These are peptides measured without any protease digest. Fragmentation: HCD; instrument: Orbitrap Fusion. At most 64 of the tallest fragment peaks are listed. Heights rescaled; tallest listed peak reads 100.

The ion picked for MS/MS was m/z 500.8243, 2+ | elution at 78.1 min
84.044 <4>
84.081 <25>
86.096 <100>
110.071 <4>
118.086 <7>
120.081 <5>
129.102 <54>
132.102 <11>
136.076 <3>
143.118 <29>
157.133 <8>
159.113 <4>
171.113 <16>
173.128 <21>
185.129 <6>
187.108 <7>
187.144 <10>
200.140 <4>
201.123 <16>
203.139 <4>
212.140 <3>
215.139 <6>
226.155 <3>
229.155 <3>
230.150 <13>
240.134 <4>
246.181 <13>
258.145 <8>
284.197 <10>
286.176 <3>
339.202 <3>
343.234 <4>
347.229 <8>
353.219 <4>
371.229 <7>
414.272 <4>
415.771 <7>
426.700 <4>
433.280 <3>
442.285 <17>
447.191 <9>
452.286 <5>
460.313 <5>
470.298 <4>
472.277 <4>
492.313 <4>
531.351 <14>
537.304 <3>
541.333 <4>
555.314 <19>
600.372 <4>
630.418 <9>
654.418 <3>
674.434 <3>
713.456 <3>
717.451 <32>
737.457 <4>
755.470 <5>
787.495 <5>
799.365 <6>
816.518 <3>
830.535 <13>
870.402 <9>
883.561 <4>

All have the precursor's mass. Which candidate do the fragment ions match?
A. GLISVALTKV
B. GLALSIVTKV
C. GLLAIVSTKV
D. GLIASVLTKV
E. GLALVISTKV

It's A: GLISVALTKV.

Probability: 0.99
Ion assignments: 86.096: immonium L/I, 717.451: y7+, 143.118: a2+, 84.081: immonium K-NH3, 442.285: b9++, 171.113: b2+, 531.351: y5+, 830.535: y8+, 246.181: y2+, 230.150: internal-TK, 284.197: b3+, 187.144: internal-LT-CO, 630.418: y6+, 258.145: internal-SVA, 157.133: internal-AL-CO, 347.229: y3+, 187.108: internal-SV, 371.229: b4+, 415.771: y8++, 118.086: y1+, 185.129: internal-AL, 215.139: internal-LT, 452.286: b5-H2O+, 460.313: y4+, 755.470: b8+, 883.561: b9+, 343.234: a4+, 737.457: b8-H2O+, 541.333: b6+, 492.313: precursor-NH3++, 159.113: internal-SV-CO, 240.134: internal-SVA-H2O, 414.272: internal-ALTK, 470.298: b5+, 353.219: b4-H2O+, 212.140: internal-TK-H2O, 286.176: internal-ALT, 229.155: y2-NH3+, 433.280: b9-H2O++, 654.418: b7+
Likely co-fragmented peptide: SLMDPPGTAL [z=2] - 132.102: y1+, 201.123: b2+, 203.139: y2+, 447.191: b4+, 555.314: y6+, 799.365: b8+, 870.402: b9+